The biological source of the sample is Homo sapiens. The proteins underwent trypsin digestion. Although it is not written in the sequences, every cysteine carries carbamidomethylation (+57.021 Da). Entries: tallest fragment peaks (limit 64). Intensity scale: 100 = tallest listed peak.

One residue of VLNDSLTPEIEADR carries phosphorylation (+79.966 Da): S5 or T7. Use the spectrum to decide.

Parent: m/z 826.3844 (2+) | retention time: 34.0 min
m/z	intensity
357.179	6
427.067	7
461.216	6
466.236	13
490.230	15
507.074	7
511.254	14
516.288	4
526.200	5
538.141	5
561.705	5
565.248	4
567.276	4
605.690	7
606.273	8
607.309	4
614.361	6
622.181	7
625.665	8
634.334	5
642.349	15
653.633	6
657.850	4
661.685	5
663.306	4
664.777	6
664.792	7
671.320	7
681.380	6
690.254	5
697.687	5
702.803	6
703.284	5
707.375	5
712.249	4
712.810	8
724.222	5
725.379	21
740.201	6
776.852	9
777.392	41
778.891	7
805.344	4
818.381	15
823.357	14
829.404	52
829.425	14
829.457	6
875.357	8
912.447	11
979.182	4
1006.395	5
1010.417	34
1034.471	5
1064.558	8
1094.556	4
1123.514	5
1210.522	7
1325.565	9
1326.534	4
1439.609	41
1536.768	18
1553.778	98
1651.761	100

A modification at T7 accounts for b6 at 642.349, y8 at 1010.417 and y9 at 1123.514, whereas one at S5 does not. The modified residue is T7: VLNDSLT[+79.9663]PEIEADR.

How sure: 99%
Fragment ions:
* 490.230 = y4
* 511.254 = b5-H2O
* 642.349 = b6
* 671.320 = y12-H3PO4++
* 725.379 = b7-H3PO4
* 776.852 = y13++
* 777.392 = precursor-H3PO4++
* 805.344 = b7-H2O
* 823.357 = b7
* 829.404 = y7
* 912.447 = y8-H3PO4
* 1010.417 = y8
* 1064.558 = b10-H3PO4
* 1123.514 = y9
* 1210.522 = y10
* 1325.565 = y11
* 1439.609 = y12
* 1651.761 = precursor